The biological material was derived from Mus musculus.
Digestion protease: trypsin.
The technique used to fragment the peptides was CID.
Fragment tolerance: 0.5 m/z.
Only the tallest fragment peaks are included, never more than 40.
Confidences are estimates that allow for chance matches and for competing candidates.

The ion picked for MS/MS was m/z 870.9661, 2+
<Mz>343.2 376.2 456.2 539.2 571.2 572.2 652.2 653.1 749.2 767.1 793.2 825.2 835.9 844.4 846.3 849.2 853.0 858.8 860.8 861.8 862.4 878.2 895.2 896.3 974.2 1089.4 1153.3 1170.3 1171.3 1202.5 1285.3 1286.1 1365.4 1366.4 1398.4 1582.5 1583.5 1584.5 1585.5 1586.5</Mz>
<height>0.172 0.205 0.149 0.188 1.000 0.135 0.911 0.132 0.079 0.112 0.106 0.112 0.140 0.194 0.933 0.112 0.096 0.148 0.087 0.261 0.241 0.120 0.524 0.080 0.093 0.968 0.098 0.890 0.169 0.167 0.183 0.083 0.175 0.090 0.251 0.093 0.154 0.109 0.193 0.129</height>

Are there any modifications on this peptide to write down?
Yes, this peptide carries a TMT 6/10/11-plex tag on the N-terminus, carbamidomethylation on C4 and a TMT 6/10/11-plex tag on K10.

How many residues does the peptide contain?
Residue count: 10.

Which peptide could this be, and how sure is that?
{"[TMT6plex]-LLDC[Carbamidomethyl]DQDLYK[TMT6plex]": "almost certain"}

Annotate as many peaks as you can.
* 376.2 = y1
* 539.2 = y2
* 652.2 = y3
* 767.1 = y4
* 895.2 = y5
* 1170.3 = y7
* 1285.3 = y8
* 1398.4 = y9
* 343.2 = b1
* 456.2 = b2
* 571.2 = b3
* 846.3 = b5
* 974.2 = b6
* 1089.4 = b7
* 1202.5 = b8
* 1365.4 = b9
* 749.2 = y4-H2O
* 878.2 = y5-NH3
* 1153.3 = y7-NH3
* 861.8 = precursor-H2O(2+)
* 572.2 = b3 isotope
* 653.1 = y3 isotope
* 896.3 = y5 isotope
* 1171.3 = y7 isotope
* 1286.1 = y8 isotope
* 1366.4 = b9 isotope

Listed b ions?
b1, b2, b3, b5, b6, b7, b8 and b9.

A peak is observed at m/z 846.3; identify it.
Ion b5 is the peak at m/z 846.3: the first 5 residues (LLDCD), charge 1+.